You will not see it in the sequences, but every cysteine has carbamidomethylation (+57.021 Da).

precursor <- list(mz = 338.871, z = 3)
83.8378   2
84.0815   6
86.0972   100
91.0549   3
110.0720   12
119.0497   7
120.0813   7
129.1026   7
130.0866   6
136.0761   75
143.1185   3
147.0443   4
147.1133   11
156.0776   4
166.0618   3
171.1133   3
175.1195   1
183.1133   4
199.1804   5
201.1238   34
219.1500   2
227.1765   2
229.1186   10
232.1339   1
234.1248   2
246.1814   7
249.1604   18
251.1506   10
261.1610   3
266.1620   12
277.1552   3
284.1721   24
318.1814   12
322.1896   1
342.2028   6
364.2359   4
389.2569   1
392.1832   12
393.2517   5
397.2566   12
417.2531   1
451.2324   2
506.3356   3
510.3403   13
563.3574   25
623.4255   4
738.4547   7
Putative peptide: YIDLLIHK
Match confidence: secure
Modified residues: none
Molecular formula: C49H79N11O12
Bonds covered: 6 of 7
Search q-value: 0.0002
From protein: Isotrichodermin C-15 hydroxylase (SMACR_01399, A0A8S8ZSR9)
Residues: 167-174
Neutral mass: 1013.591 Da
Ion assignments: 86.0972 is L/I immonium, 136.0761 is Y immonium, 201.1238 is int ID-CO, 284.1721 is y2, 249.1604 is a2, 510.3403 is y4, 110.0720 is H immonium, 392.1832 is b3, 266.1620 is y2-H2O, 397.2566 is y3, 147.1133 is y1, 251.1506 is int IH, 229.1186 is int ID, 129.1026 is y1-H2O, 738.4547 is y6, 342.2028 is int IDL, 130.0866 is y1-NH3, 84.0815 is K-NH3 immonium, 199.1804 is int LL-CO, 623.4255 is y5, 364.2359 is int LIH, 277.1552 is b2, 227.1765 is int LL

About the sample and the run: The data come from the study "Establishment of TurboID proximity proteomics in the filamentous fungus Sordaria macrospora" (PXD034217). Species of origin: Sordaria macrospora. Conditions of this sample: material: mycelium; medium: Sordaria Westergaard's medium with 50 nM biotin and 40 mg/L arginine; time: 4 days growth; treatment: biotin boost 10 µM, 30 min; extract: biotin affinity purification (Strep-Tactin). Proteins were proteolysed with trypsin. The instrument was Q Exactive HF. Fragment peaks have been charge-reduced to 1+ wherever their charge could be determined.